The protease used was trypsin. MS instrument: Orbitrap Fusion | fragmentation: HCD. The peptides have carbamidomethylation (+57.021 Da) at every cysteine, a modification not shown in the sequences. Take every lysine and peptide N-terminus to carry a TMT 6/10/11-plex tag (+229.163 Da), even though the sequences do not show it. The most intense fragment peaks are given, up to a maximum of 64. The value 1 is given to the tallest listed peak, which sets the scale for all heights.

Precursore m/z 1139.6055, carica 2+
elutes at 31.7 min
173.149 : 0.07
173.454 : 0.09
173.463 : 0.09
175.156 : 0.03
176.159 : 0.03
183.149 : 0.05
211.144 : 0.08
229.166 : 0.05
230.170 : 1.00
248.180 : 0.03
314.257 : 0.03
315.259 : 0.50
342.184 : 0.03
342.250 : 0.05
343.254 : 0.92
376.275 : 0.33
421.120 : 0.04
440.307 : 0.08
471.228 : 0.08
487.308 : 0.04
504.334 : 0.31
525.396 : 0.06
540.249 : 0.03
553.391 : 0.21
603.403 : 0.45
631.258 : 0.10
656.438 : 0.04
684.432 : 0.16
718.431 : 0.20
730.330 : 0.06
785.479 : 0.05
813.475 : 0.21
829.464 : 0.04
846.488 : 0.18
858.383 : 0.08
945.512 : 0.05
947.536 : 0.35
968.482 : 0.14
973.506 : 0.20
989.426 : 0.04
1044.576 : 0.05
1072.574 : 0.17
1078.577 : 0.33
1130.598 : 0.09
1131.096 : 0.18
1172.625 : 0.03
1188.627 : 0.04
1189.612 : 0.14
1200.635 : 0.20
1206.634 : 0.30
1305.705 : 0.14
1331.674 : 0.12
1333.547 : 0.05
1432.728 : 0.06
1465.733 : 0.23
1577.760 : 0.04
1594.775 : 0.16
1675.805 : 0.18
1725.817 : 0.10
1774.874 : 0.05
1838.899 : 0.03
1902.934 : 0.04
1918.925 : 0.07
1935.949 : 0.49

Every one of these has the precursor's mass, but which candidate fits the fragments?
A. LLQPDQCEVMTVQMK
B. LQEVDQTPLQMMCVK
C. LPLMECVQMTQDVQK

C fits best.

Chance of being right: 0.99
Assigned peaks: 183.149: int(PL-CO), 211.144: int(PL), 230.170: cleaved tag, 315.259: a(1), 342.184: int(PLM), 343.254: b(1), 376.275: y(1), 421.120: int(MEC), 440.307: b(2), 471.228: int(PLME), 487.308: y(2)-NH3, 504.334: y(2), 525.396: a(3), 553.391: b(3), 603.403: y(3), 631.258: int(PLMEC), 656.438: a(4), 684.432: b(4), 718.431: y(4), 730.330: int(PLMECV), 785.479: a(5), 813.475: b(5), 829.464: y(5)-NH3, 846.488: y(5), 945.512: a(6), 947.536: y(6), 968.482: y(14)++, 973.506: b(6), 1044.576: a(7), 1072.574: b(7), 1078.577: y(7), 1130.598: precursor-H2O++, 1131.096: precursor-NH3++, 1188.627: y(8)-H2O, 1189.612: y(8)-NH3, 1200.635: b(8), 1206.634: y(8), 1305.705: y(9), 1331.674: b(9), 1432.728: b(10), 1465.733: y(10), 1577.760: y(11)-NH3, 1594.775: y(11), 1675.805: b(12), 1725.817: y(12), 1774.874: b(13), 1838.899: y(13), 1902.934: b(14), 1918.925: y(14)-NH3, 1935.949: y(14)